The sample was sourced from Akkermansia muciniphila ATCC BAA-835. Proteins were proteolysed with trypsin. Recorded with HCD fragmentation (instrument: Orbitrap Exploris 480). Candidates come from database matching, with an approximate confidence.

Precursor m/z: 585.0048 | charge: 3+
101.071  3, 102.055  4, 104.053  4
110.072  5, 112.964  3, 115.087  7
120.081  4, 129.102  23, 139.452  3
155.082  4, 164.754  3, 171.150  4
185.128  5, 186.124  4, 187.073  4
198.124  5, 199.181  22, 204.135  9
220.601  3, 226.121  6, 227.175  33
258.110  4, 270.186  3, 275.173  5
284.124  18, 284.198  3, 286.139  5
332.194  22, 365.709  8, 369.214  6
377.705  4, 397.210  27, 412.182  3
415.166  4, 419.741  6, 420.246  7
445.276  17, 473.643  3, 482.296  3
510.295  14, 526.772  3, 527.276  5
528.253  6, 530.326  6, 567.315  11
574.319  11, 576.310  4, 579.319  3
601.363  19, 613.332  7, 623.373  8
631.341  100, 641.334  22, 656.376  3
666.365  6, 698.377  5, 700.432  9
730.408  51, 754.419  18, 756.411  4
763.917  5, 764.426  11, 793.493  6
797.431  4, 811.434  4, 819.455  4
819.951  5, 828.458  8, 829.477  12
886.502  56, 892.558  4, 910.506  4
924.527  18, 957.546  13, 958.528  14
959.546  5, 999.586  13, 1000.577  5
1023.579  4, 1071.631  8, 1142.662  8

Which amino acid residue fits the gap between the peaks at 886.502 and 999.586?
The step is 113.084; leucine or isoleucine (L/I) has residue mass 113.084 and matches it.

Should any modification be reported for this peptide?
The answer is no.

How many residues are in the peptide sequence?
18 residues.

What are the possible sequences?
ILMPGEILGVVGELGAGK (prob. 99%)

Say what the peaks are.
631.341 [y7], 886.502 [y10], 730.408 [y8], 227.175 [b2], 397.210 [internal-PGEI], 129.102 [y1-18], 641.334 [b6], 332.194 [y4], 199.181 [a2], 924.527 [b9], 284.124 [internal-PGE], 754.419 [b7], 445.276 [y5], 510.295 [internal-PGEIL], 999.586 [y11], 829.477 [y9], 574.319 [y6], 567.315 [internal-PGEILG], 204.135 [y2], 365.709 [y8^2], 613.332 [y7-18], 763.917 [y16^2], 275.173 [y3], 286.139 [internal-VGE], 1023.579 [b10], 155.082 [internal-PG], 186.124 [y2-18], 104.053 [immonium M], 415.166 [internal-MPGE], 187.073 [internal-GE], 102.055 [immonium E], 284.198 [internal-ILG]

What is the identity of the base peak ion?
m/z 631.341 is y7: the last 7 residues (GELGAGK), charge 1+.

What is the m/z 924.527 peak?
m/z 924.527: b9, the first 9 residues (ILMPGEILG), charge 1+.